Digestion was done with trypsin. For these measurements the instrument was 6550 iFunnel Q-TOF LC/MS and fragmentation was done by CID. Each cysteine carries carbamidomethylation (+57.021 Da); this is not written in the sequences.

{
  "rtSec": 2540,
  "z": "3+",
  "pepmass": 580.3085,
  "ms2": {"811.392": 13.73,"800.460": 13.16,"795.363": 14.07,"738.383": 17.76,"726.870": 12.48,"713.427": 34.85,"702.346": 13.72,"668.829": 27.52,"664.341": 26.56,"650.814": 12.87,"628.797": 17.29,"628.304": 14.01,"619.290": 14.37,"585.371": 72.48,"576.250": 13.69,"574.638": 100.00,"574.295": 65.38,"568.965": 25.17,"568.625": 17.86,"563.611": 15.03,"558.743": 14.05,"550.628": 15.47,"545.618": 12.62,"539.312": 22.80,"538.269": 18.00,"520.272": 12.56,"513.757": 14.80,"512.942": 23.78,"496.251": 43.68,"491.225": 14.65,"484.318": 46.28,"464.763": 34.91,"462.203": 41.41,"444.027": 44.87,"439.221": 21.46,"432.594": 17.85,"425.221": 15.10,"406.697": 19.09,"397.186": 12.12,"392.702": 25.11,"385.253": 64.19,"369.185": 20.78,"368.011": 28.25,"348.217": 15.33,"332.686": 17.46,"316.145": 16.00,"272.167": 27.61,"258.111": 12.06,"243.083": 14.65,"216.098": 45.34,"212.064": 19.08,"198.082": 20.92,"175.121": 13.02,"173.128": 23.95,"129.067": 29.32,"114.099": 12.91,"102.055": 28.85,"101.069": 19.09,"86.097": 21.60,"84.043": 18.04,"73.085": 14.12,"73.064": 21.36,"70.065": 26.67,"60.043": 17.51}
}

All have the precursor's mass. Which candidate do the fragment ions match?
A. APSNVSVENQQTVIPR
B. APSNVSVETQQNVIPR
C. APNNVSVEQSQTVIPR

Answer: C

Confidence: 0.99
Interpreted peaks: [(60.043, "S immonium"), (70.065, "P immonium"), (84.043, "E-H2O immonium"), (86.097, "L/I immonium"), (102.055, "E immonium"), (175.121, "y1"), (216.098, "internal QS"), (272.167, "y2"), (348.217, "y6-H2O 2+"), (369.185, "a4"), (385.253, "y3"), (397.186, "b4"), (464.763, "y8 2+"), (484.318, "y4"), (496.251, "b5"), (520.272, "y9-H2O 2+"), (574.295, "precursor-H2O 3+"), (574.638, "precursor-NH3 3+"), (585.371, "y5"), (664.341, "b7-H2O"), (713.427, "y6"), (800.460, "y7"), (811.392, "b8")]